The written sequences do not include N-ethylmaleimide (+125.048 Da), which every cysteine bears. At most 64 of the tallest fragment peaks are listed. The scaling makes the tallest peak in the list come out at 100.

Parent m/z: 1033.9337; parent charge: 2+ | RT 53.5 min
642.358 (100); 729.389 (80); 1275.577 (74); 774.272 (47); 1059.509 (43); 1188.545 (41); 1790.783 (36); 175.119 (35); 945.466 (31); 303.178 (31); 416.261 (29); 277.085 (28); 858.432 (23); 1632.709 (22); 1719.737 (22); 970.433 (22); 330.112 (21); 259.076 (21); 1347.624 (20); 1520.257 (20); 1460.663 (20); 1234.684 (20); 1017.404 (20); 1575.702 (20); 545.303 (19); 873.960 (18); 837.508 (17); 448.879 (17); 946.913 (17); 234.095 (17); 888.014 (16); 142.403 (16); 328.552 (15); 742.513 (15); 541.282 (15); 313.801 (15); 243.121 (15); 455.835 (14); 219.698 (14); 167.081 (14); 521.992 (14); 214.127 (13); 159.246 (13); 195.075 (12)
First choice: EM(+15.99)ASGDNASENSESPELQR
Certainty: 99%
Also possible: none close
Molecular formula: C79H127N25O38S
Precursor mass error: +1.6 ppm
Bond coverage: 16 of 18
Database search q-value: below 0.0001
Protein: non-specific serine/threonine protein kinase (sti, M9PI41)
Location: 1767-1785
Protein's organism: Drosophila melanogaster
Observed mass: 2065.853 Da
Order taken from the database: E1-M2, N7-A8
Identified fragments:
642.358 (100) y5; 729.389 (80) y6; 1275.577 (74) y11; 774.272 (47) b8-H2O; 1059.509 (43) y9; 1188.545 (41) y10; 1790.783 (36) y17; 175.119 (35) y1; 945.466 (31) y8; 303.178 (31) y2; 416.261 (29) y3; 277.085 (28) b2; 858.432 (23) y7; 1632.709 (22) y15; 1719.737 (22) y16; 970.433 (22) n/a; 330.112 (21) b3-H2O; 259.076 (21) b2-H2O; 1347.624 (20) n/a; 1520.257 (20) n/a; 1460.663 (20) y13; 1234.684 (20) n/a; 1017.404 (20) n/a; 1575.702 (20) y14; 545.303 (19) y4; 873.960 (18) n/a; 837.508 (17) n/a; 448.879 (17) n/a; 946.913 (17) n/a; 234.095 (17) n/a; 888.014 (16) n/a; 142.403 (16) n/a; 328.552 (15) n/a; 742.513 (15) n/a; 541.282 (15) n/a; 313.801 (15) n/a; 243.121 (15) n/a; 455.835 (14) n/a; 219.698 (14) n/a; 167.081 (14) n/a; 521.992 (14) n/a; 214.127 (13) n/a; 159.246 (13) n/a; 195.075 (12) n/a

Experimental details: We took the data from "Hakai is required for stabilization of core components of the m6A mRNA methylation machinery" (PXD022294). Sample source (organism): Drosophila melanogaster. Experimental condition: strain: S2R+; material: cells; genotype: control knockdown (lacZ dsRNA). The protease used was trypsin. Spectra were recorded on Q Exactive Plus using HCD fragmentation.